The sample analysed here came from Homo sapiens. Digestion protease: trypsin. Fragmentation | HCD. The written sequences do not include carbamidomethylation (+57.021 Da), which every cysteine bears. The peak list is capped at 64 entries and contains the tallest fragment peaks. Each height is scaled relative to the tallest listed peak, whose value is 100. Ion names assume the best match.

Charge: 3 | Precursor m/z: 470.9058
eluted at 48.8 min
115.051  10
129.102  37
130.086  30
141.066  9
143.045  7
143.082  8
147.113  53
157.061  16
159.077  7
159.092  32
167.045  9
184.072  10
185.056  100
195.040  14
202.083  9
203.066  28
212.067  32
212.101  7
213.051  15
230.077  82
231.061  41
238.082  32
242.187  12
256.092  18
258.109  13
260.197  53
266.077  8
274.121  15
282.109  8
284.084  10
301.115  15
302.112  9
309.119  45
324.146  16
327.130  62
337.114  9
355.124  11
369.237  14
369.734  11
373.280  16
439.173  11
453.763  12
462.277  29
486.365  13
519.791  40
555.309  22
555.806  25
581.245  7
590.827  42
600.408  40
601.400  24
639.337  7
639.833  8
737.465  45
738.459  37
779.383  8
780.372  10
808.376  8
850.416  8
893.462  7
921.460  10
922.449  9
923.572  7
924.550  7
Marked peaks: 147.113 (y1 +K), 260.197 (y2 +L), 373.280 (y3 +I), 486.365 (y4 +L), 600.408 (y5 +N), 737.465 (y6 +H), 369.237 (y6++), 462.277 (y7++ +W), 519.791 (y8++ +D), 555.309 (y9++ +A), 590.827 (y10++ +A), 231.061 (b2 +DN(deam)), 129.102 (y1-H2O), 130.086 (y1-NH3), 242.187 (y2-H2O), 453.763 (y7-NH3++), 639.337 (y11-H2O++), 639.833 (y11-NH3++), 213.051 (b2-H2O), 355.124 (b4-H2O), 203.066 (a2), 143.082 (int AA), 258.109 (int N(deam)AA), 274.121 (int DW-CO), 302.112 (int DW), 324.146 (int WH), 439.173 (int DWH), 159.092 (immonium W), 555.806 (y9++ isotope)
Ranked matches:
- DN(deam)AADWHNLILK (0.90)
- DNAADWHNLILK selected as M+1 (0.05)
Formula: C63H95N17O20 | Precursor error: +1.2 ppm | Intensity explained: 51% | Backbone bonds with an ion: 10 of 11 | Protein match: Cyclin-dependent kinase 2-interacting protein (CINP, Q9BW66) | Location: 25-36 | Neutral mass: 1409.696 Da | Residues whose order the peaks leave open: D1-N2